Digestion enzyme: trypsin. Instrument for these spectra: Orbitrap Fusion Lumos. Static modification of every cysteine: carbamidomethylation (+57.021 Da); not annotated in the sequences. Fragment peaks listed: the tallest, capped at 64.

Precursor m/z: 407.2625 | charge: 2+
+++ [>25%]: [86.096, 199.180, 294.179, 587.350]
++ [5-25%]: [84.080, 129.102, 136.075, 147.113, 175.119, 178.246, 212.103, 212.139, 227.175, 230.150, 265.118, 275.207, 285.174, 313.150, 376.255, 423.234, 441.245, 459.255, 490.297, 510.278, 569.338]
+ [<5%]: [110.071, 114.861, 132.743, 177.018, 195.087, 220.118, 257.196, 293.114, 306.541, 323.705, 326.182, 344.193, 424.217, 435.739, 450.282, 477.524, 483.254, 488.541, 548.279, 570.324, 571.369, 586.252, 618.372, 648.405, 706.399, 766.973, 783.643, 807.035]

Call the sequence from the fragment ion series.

With m/z 407.2625 and charge 2+, the precursor has a neutral mass of 812.510 Da.

For the y series, read from the C-terminus and start from water plus a proton (19.018):
y1 147.113: +128.095 = K
y2 275.207: +128.094 = K
y3 376.255: +101.048 = T
y4 490.297: +114.042 = N
y5 587.350: +97.053 = P
Between the last y ion and the whole peptide (MH+): 226.17 = a gap consistent with L/I + L/I

Combined: (226.17 Da)PNTKK. These steps give only the mass of each gap.

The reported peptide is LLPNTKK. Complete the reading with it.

LL accounts for the 226.17 gap (calc. 226.168).
Total: 812.512 Da calculated, 812.510 Da from the precursor.

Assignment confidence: almost certain
Peak identities: 84.080: imm K-NH3, 86.096: imm L/I, 129.102: y1-H2O+, 147.113: y1+, 199.180: a2+, 212.103: int PN, 212.139: int TK-H2O, 227.175: b2+, 230.150: int TK, 257.196: y2-H2O+, 275.207: y2+, 285.174: y5-H2O++, 294.179: y5++, 313.150: int PNT, 326.182: int NTK-H2O, 344.193: int NTK, 376.255: y3+, 441.245: int PNTK, 490.297: y4+, 569.338: y5-H2O+, 570.324: y5-NH3+, 587.350: y5+